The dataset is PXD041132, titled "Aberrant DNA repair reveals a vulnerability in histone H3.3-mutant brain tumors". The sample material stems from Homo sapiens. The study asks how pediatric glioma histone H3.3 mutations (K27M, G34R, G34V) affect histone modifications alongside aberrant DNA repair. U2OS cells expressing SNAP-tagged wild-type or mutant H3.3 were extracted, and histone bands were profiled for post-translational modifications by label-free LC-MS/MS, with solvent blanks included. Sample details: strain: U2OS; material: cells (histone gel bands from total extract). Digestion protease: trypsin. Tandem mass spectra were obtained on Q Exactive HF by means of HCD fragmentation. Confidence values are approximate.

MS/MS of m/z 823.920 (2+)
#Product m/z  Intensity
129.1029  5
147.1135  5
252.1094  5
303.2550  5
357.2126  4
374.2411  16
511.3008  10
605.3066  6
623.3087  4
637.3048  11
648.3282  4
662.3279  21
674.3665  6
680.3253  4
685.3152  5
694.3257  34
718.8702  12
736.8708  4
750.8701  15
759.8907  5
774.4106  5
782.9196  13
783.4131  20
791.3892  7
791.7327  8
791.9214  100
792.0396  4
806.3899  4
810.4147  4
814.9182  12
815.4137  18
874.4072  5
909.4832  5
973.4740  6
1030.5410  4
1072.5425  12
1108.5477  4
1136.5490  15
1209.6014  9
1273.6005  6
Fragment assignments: 129.1029 y1-H2O, 147.1135 y1, 357.2126 y3-NH3, 374.2411 y3, 511.3008 y4, 637.3048 b11 2+, 674.3665 y5, 685.3152 b12-H2O 2+, 694.3257 b12 2+, 750.8701 b13 2+, 791.9214 precursor-CH4SO 2+, 810.4147 b8-CH4SO, 814.9182 precursor-H2O 2+, 815.4137 precursor-NH3 2+, 874.4072 b8, 909.4832 b9-CH4SO, 973.4740 b9, 1030.5410 y9, 1072.5425 b10-CH4SO, 1108.5477 a10, 1136.5490 b10, 1209.6014 b11-CH4SO, 1273.6005 b11
Proposed sequence: EAM[Oxidation]RIGAEVYHNLK
Estimated confidence: firm, 99%
Mods: oxidation on M3; Molecular formula: C71H115N21O22S; Calculated mass: 1645.8246 Da; Intensity explained: 70%; Measured neutral mass: 1645.825 Da; Residues the ladder does not order: E1-I5, G6-E8